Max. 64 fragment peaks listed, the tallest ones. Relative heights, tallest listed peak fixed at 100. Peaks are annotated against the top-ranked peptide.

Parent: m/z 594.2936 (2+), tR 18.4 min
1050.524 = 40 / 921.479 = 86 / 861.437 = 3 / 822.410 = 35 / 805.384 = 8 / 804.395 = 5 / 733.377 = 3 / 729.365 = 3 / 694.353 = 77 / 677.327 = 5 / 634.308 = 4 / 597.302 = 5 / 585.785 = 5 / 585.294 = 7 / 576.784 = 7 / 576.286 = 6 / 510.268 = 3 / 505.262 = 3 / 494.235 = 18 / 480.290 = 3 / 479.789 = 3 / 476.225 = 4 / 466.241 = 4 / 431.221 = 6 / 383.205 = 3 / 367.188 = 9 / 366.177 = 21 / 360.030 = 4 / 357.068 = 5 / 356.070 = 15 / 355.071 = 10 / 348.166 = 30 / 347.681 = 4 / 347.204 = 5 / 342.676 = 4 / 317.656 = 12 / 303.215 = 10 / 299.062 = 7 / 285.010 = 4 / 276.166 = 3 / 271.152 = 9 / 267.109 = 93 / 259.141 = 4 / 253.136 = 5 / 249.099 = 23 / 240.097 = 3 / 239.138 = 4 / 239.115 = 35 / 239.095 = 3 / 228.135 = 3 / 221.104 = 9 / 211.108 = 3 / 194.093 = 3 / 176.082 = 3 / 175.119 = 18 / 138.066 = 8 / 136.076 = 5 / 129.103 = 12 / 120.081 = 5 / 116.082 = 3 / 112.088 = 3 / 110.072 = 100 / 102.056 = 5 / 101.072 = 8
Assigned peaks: y1 175.119; y2 276.166; y3 347.204; y4 510.268; y5 597.302; y6 694.353; y6++ 347.681; y7 822.410; y8 921.479; y9 1050.524; b2 267.109; b3 366.177; b4 494.235; y2-NH3 259.141; y6-NH3 677.327; y7-H2O 804.395; y7-NH3 805.384; b2-H2O 249.099; b3-H2O 348.166; b4-H2O 476.225; a2 239.115; a4 466.241; p-H2O++ 585.294; p-NH3++ 585.785; VQ internal 228.135; Q immonium 101.072; E immonium 102.056; H immonium 110.072; R-NH3 immonium 112.088; Y immonium 136.076
Rank 1: HEVQPSYATR (very strong, 99%)
Formula: C51H78N16O17
Calculated monoisotopic mass: 1186.5731 Da
Share of listed intensity explained: 77%
Bond coverage: 9 of 9
Protein: Prolyl hydroxylase EGLN3 (EGLN3, Q9H6Z9)
Residues: 196-205
Taxon: Homo sapiens
Precursor neutral mass: 1186.573 Da

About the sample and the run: Source organism: Homo sapiens. The sample: strain: HEK293T; medium: DMEM with 10% fetal calf serum and 2 mM glutamine; method: Q Exactive, HCD, label-free. The fragments were produced by HCD.